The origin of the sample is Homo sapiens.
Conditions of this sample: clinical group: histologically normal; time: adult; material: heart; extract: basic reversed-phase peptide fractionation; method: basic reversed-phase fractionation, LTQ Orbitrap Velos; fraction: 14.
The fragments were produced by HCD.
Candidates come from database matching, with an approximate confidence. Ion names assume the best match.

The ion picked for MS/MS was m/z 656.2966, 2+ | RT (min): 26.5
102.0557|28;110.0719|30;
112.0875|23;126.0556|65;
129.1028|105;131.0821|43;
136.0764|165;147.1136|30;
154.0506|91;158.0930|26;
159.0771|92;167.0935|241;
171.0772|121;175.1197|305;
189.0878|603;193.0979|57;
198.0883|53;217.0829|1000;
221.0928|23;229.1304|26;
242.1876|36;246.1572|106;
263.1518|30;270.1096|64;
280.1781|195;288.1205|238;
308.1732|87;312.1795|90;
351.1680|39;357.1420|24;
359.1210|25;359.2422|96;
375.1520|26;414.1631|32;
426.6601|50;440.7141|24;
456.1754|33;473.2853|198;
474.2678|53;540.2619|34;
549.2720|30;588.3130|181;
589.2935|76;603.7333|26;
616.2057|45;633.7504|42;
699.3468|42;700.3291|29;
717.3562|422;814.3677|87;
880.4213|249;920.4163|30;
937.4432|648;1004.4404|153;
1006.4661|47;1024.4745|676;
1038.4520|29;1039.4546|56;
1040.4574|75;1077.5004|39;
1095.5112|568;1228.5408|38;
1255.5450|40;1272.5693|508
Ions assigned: 175.1197 -> y1 +R; 246.1572 -> y2 +A; 359.2422 -> y3 +I; 473.2853 -> y4 +N; 588.3130 -> y5 +D; 717.3562 -> y6 +Q[+0.9840]; 880.4213 -> y7 +Y; 440.7141 -> y7²⁺; 937.4432 -> y8 +G; 1024.4745 -> y9 +S; 1095.5112 -> y10 +A; 217.0829 -> b2 +SE; 288.1205 -> b3 +A; 375.1520 -> b4 +S; 158.0930 -> y1-NH3; 229.1304 -> y2-NH3; 699.3468 -> y6-H2O; 700.3291 -> y6-NH3; 920.4163 -> y8-NH3; 1006.4661 -> y9-H2O; 1077.5004 -> y10-H2O; 270.1096 -> b3-H2O; 357.1420 -> b4-H2O; 414.1631 -> b5-H2O; 189.0878 -> a2; 131.0821 -> internal AS-CO; 159.0771 -> internal AS; 193.0979 -> internal GY-CO; 221.0928 -> internal GY; 359.1210 -> internal Q[+0.9840]DN; 102.0557 -> E immonium; 112.0875 -> R-NH3 immonium; 136.0764 -> Y immonium
Interpretation: SEASGYQ[+0.9840]DNIAR (prob. 85%); or SEASGYQDN[+0.9840]IAR (prob. 15%)
These differ only in where the modification sits.
Mods: deamidation on Q7 | Precursor error: +3.6 ppm | Matched intensity: 70% | Species: Homo sapiens | Precursor neutral mass: 1310.579 Da | Order not shown by the fragments: S1-E2